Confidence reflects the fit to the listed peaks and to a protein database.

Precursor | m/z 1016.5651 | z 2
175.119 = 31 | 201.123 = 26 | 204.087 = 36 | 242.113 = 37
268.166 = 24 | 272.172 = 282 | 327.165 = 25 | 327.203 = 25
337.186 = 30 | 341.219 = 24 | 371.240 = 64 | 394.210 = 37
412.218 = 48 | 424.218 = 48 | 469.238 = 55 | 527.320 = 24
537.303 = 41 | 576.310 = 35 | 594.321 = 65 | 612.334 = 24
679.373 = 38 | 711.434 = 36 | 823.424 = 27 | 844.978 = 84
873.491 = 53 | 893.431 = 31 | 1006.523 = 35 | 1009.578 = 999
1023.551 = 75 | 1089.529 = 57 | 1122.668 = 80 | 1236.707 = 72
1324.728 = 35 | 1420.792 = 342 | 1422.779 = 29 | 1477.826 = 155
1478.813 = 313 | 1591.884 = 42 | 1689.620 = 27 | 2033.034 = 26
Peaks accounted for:
- y1, 175.119
- y2, 272.172
- y3, 371.240
- y10, 1009.578
- y11, 1122.668
- y12, 1236.707
- y14, 1420.792
- y15, 1477.826
- b2, 201.123
- b7, 612.334
- b11, 1023.551
- b4-H2O, 327.165
- b5-H2O, 424.218
- b6-H2O, 537.303
- b7-H2O, 594.321
- b10-NH3, 893.431
- b11-NH3, 1006.523
- internal SGP, 242.113
- internal GPL, 268.166
- internal GGLL, 341.219
- internal PSNI, 412.218
Rank 1: SLSGPLGPSNIPSNGGLLVPR
ID confidence: 90%
Could also be: -
PTMs: none
Explained intensity: 71%
Bonds covered: 9 of 20
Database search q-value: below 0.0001
From protein: Amidohydrolase-related domain-containing protein (SMACR_05765, A0A8S8ZPP5)
Residues: 175-195
Taxon: Sordaria macrospora
Order not shown by the fragments: S1-L2, S3-L6, P8-S9, P12-L18

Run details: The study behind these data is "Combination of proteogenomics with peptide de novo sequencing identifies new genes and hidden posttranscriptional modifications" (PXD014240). The biological material was derived from Sordaria macrospora. Sample details: strain: R19027 (wild type); genotype: wild type; genome: PRJNA391581; material: mycelium; time: 7 days; medium: BMM liquid medium; method: trypsin digestion, pH 8. Digestion was done with trypsin.